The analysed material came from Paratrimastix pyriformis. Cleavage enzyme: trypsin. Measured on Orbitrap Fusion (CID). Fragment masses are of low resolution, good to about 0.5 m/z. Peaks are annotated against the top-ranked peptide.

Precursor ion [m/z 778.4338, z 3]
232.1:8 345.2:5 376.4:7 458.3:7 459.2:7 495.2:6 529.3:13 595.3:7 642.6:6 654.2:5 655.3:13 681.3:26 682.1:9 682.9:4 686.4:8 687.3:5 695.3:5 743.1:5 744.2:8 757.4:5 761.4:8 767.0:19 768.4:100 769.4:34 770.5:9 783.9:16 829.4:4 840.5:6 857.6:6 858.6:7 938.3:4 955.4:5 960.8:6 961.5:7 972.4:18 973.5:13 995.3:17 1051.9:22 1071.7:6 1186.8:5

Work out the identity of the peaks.
768.4: b5
769.4: b5 13C
681.3: b10 2+
1051.9: b17 2+
972.4: y9
995.3: b16 2+
783.9: y14 2+
655.3: b4
973.5: y9 13C
529.3: y5
232.1: y2
686.4: y12 2+
459.2: b2
458.3: y4
857.6: y8
1071.7: y10
345.2: y3

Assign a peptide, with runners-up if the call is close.
(+229.16)-NDPVLPPWNVDNTLALLGR
Assignment confidence: 99%

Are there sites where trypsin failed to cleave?
Zero.

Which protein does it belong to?
Serine esterase (PAPYR_11752, A0ABQ8U343), residues 172 to 190.